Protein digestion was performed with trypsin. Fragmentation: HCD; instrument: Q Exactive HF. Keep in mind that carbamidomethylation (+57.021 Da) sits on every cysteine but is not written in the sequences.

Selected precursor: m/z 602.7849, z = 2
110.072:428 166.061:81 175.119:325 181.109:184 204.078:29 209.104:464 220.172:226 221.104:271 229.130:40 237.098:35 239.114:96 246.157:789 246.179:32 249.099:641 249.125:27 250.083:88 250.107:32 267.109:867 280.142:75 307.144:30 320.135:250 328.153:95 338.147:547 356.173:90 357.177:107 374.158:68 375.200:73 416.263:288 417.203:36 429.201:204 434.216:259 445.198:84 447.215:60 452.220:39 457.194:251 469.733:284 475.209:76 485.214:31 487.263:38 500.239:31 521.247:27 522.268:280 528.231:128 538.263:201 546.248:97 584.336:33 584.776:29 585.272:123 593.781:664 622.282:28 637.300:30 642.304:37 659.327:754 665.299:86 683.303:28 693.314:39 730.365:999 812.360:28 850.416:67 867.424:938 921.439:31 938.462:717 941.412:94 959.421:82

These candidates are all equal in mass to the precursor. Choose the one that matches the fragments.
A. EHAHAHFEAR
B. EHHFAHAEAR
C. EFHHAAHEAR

A, which is EHAHAHFEAR. Compare the matched b and y ions: 17 for A, 9 for B and 7 for C.

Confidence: 99%
Peak identities: {"imm. H": 110.07, "y1": 175.12, "int(HA-CO)": 181.11, "int(HA)": 209.10, "y2-NH3": 229.13, "a2": 239.11, "y2": 246.16, "b2-H2O": 249.10, "b2": 267.11, "int(AHA)": 280.14, "b3-H2O": 320.14, "b3": 338.15, "int(AHF)": 356.17, "y6-NH3^2": 357.18, "y3": 375.20, "int(HAHA)": 417.20, "y7^2": 434.22, "b4-H2O": 457.19, "y8^2": 469.73, "b4": 475.21, "int(AHFE)": 485.21, "y4": 522.27, "b5-H2O": 528.23, "y9^2": 538.26, "b5": 546.25, "precursor-H2O^2": 593.78, "y5-NH3": 642.30, "y5": 659.33, "b6-H2O": 665.30, "b6": 683.30, "y6": 730.37, "b7-H2O": 812.36, "y7": 867.42, "y8-NH3": 921.44, "y8": 938.46, "b8-H2O": 941.41, "b8": 959.42}